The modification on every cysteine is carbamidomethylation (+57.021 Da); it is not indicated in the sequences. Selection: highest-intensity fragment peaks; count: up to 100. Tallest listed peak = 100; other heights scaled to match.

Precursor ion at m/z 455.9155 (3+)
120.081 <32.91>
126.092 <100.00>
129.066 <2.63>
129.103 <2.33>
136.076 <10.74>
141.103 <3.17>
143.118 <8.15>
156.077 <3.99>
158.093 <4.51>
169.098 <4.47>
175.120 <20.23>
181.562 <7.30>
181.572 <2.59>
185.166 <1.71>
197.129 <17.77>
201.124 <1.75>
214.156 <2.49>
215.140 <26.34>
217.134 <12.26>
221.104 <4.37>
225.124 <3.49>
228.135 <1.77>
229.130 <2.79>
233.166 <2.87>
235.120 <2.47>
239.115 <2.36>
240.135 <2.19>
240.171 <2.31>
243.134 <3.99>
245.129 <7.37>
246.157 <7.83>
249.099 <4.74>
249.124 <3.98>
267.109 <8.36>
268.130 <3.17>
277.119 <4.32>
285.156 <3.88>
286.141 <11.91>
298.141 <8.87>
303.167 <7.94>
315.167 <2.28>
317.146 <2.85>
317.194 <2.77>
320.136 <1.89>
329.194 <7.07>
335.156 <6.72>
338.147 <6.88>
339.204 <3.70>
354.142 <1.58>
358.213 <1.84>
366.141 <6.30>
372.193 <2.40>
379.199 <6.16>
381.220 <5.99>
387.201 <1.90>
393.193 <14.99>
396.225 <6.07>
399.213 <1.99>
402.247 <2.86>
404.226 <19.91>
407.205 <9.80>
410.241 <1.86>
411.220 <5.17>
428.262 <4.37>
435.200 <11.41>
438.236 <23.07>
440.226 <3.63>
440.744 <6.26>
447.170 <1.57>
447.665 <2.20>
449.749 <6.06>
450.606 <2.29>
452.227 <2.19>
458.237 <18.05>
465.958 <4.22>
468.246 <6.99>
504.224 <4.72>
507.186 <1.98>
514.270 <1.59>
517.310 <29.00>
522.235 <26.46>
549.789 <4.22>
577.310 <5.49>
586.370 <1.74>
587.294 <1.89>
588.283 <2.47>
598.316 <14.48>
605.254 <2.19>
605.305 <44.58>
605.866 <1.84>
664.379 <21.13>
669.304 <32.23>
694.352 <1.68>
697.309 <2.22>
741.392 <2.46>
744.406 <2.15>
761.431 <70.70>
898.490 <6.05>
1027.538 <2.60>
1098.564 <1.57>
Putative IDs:
- K(+42.01)PAEHPFISAAR | strong, 90%
- (+42.01)-KPAEHPFISAAR | very weak, 5%
Same sequence; the site is what is uncertain.
Molecular formula: C62H96N18O17
Theoretical neutral mass: 1364.7201 Da
Precursor mass error: +3.4 ppm
Matched intensity: 55%
Bond coverage: 11 of 11
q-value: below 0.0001
Source protein: DNA-directed RNA polymerase III subunit RPC5 (RPC37, P36121)
Position in protein: 100-111
Precursor neutral mass: 1364.725 Da
Order not shown by the fragments: none
Labelled peaks under the best match:
126.092 K(ac)-NH3 immonium
761.431 y7
605.305 b5
120.081 F immonium
517.310 y5
664.379 y6
175.120 y1
404.226 y4
598.316 y11^2
435.200 int PAEH
298.141 int PAE
143.118 a1
246.157 y2
468.246 b4
338.147 int AEH
440.744 y8-H2O^2
449.749 y8^2
898.490 y8
381.220 y7^2
577.310 a5
158.093 y1-NH3
549.789 y10^2
339.204 b3
229.130 y2-NH3
317.194 y3
1027.538 y9
588.283 b5-NH3
240.171 a2
744.406 y7-NH3
399.213 y11^3
387.201 y4-NH3
320.136 int AEH-H2O
587.294 b5-H2O
358.213 int PFI
514.270 y9^2
1098.564 y10

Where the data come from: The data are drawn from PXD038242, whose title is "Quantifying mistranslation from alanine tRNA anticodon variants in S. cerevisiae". The sample was prepared from Saccharomyces cerevisiae. Sample details: material: cells; medium: medium lacking leucine and uracil. Enzymatic digestion was performed using trypsin. The spectra come from Orbitrap Eclipse, and fragmentation was by HCD.